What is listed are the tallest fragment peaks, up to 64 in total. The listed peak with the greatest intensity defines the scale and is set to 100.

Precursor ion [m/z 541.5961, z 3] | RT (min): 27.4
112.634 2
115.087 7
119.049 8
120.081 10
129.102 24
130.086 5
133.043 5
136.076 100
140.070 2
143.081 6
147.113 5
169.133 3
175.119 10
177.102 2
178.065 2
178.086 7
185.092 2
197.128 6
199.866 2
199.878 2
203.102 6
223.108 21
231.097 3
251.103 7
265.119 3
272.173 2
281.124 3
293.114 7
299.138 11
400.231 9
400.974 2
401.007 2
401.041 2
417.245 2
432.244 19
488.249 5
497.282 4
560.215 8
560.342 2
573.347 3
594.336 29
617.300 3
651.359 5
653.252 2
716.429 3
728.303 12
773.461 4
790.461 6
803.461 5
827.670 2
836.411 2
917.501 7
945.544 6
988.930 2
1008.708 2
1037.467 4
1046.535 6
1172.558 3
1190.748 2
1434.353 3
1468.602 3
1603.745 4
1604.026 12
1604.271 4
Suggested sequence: YSYYENSGVKPSTK
Certainty: 99%
Elemental formula: C73H107N17O25 | Theoretical neutral mass: 1621.7624 Da | Explained intensity: 44% | Cleavages seen: 8 of 13 | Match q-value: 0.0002 | Measured neutral mass: 1621.766 Da | Order taken from the database: Y1-S2, G8-V9, P11-T13
Interpreted peaks:
112.634 2 ?
115.087 7 ?
119.049 8 ?
120.081 10 ?
129.102 24 y(1)-H2O
130.086 5 y(1)-NH3
133.043 5 ?
136.076 100 Imm-Y
140.070 2 ?
143.081 6 ?
147.113 5 y(1)
169.133 3 ?
175.119 10 ?
177.102 2 ?
178.065 2 ?
178.086 7 ?
185.092 2 ?
197.128 6 ?
199.866 2 ?
199.878 2 ?
203.102 6 ?
223.108 21 a(2)
231.097 3 ?
251.103 7 b(2)
265.119 3 ?
272.173 2 ?
281.124 3 ?
293.114 7 ?
299.138 11 ?
400.231 9 ?
400.974 2 ?
401.007 2 ?
401.041 2 ?
417.245 2 ?
432.244 19 y(4)
488.249 5 ?
497.282 4 ?
560.215 8 ?
560.342 2 y(5)
573.347 3 ?
594.336 29 ?
617.300 3 ?
651.359 5 ?
653.252 2 ?
716.429 3 y(7)
728.303 12 ?
773.461 4 ?
790.461 6 ?
803.461 5 y(8)
827.670 2 ?
836.411 2 ?
917.501 7 y(9)
945.544 6 ?
988.930 2 ?
1008.708 2 ?
1037.467 4 ?
1046.535 6 y(10)
1172.558 3 ?
1190.748 2 ?
1434.353 3 ?
1468.602 3 ?
1603.745 4 ?
1604.026 12 ?
1604.271 4 ?

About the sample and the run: Taxon: Schistosoma mansoni. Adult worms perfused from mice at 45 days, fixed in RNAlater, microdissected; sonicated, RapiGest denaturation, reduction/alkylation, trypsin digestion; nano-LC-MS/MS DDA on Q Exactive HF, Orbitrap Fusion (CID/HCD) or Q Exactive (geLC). The sample: material: esophageal fragment; time: adult, 45 days after mouse infection. Proteolytic enzyme: trypsin.